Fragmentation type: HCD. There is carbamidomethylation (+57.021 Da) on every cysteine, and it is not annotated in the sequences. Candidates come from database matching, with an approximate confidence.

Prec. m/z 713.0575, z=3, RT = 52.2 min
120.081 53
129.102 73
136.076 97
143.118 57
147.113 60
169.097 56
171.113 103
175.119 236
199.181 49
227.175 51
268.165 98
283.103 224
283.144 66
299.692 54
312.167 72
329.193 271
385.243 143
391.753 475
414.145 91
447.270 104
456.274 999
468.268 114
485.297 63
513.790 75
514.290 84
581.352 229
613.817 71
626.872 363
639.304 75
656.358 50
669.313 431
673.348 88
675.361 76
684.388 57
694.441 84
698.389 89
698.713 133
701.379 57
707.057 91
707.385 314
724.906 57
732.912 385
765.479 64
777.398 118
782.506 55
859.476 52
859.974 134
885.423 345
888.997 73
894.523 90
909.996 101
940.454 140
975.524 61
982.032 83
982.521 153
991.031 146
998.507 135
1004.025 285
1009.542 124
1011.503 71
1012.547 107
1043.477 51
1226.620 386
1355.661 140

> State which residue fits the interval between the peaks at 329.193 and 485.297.
Between the peaks lies a gap of 156.104, matching arginine (R), for which the residue mass is 156.101.

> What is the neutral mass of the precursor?
(m/z − 1.00728) × 3 = 2136.151 Da.

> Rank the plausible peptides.
IGMTNRPDLIDEALLRPGR (confidence 99%)

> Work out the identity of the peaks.
143.118: a2
171.113: b2
175.119: y1
199.181: internal-LI-CO
227.175: internal-LI
299.692: y5^2+
312.167: y3-NH3
329.193: y3
391.753: y7^2+
447.270: y8-H2O^2+
456.274: y8^2+
468.268: y4-NH3
485.297: y4
513.790: y9^2+
514.290: y9^2+ isotope
581.352: y5-NH3
613.817: b11^2+
626.872: y11^2+
656.358: y17^3+
673.348: b6
675.361: y18^3+
684.388: y12^2+
694.441: y6-NH3
707.057: prec-H2O^3+
707.385: prec-NH3^3+
732.912: y13^2+
765.479: y7-NH3
782.506: y7
859.476: y15-NH3^2+
885.423: b8
894.523: y8-NH3
909.996: y16-NH3^2+
975.524: y17-NH3^2+
982.032: b18^2+
998.507: b9
1004.025: y18-NH3^2+
1009.542: y9-NH3
1012.547: y18^2+
1226.620: b11
1355.661: b12